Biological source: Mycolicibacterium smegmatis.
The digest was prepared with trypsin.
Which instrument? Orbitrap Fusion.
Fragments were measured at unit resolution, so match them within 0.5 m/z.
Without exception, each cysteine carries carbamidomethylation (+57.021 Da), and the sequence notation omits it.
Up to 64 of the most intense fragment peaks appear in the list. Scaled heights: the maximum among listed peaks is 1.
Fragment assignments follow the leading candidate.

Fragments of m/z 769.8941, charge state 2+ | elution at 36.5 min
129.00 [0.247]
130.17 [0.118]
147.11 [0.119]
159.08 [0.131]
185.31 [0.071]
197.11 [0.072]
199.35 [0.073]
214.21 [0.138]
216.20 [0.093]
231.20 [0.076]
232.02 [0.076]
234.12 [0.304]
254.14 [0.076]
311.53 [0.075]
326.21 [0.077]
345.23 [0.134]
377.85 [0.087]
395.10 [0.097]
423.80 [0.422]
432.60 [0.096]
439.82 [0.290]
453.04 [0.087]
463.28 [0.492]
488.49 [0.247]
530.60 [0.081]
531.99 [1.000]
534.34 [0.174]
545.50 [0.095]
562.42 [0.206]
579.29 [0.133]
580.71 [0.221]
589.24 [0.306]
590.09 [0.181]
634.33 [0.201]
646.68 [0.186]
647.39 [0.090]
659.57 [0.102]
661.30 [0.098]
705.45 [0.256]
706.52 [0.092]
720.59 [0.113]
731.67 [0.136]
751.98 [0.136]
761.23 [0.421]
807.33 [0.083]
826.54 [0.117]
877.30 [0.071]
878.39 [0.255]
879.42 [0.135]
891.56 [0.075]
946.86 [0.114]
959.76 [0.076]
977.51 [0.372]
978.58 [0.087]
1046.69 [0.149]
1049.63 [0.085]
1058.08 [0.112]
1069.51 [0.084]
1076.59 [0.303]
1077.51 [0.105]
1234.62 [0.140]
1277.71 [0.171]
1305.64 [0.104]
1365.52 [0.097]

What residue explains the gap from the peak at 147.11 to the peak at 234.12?
gap=87.01; residue=serine (S); residue mass=87.03

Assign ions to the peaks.
147.11  y1 +K
234.12  y2 +S
463.28  y5 +TGA
562.42  y6 +V
661.30  y7 +V
214.21  b2 +GR
579.29  b5 +YSD
807.33  b7 +EV
878.39  b8 +A
439.82  b8++
977.51  b9 +V
1076.59  b10 +V
589.24  b11++ +T
1234.62  b12 +G
1305.64  b13 +A
216.20  y2-H2O
345.23  y4-NH3
197.11  b2-NH3
1277.71  a13
761.23  precursor-H2O++
879.42  b8 13C
978.58  b9 13C
1077.51  b10 13C

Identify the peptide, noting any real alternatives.
#1 GRYSDEVAVVTGASK	0.99